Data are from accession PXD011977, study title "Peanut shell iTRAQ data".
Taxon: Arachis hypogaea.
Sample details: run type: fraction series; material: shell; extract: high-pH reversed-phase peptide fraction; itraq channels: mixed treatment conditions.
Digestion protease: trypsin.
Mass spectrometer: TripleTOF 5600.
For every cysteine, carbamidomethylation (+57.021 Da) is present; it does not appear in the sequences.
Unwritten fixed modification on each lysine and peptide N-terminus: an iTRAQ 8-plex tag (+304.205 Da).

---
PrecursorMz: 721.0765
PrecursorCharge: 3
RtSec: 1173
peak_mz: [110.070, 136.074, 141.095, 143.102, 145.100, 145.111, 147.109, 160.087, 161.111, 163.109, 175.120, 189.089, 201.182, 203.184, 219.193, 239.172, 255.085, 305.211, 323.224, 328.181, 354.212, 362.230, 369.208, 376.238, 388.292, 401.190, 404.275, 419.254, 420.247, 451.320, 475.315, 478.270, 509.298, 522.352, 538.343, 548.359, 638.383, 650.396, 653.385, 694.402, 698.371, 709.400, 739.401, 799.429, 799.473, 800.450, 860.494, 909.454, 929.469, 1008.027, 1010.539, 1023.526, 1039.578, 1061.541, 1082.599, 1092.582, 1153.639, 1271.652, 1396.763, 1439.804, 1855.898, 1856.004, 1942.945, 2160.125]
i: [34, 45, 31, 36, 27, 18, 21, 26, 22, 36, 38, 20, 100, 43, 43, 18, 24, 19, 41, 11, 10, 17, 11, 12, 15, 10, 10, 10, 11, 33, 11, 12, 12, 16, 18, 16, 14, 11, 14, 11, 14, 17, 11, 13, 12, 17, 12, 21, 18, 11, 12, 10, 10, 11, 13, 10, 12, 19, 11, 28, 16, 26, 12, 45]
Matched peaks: 451.320 = y1 +K | 522.352 = y2 +A | 420.247 = b1 +D | 1082.599 = b4 +KDD | 1153.639 = b5 +A | 698.371 = b7 2+ +IE
Best match: DKDDAIEMLAK (confidence 90%)
Mods: only the fixed ones
Theoretical neutral mass: 2160.2228 Da
Backbone bonds with an ion: 6 of 10
Observed mass: 2160.208 Da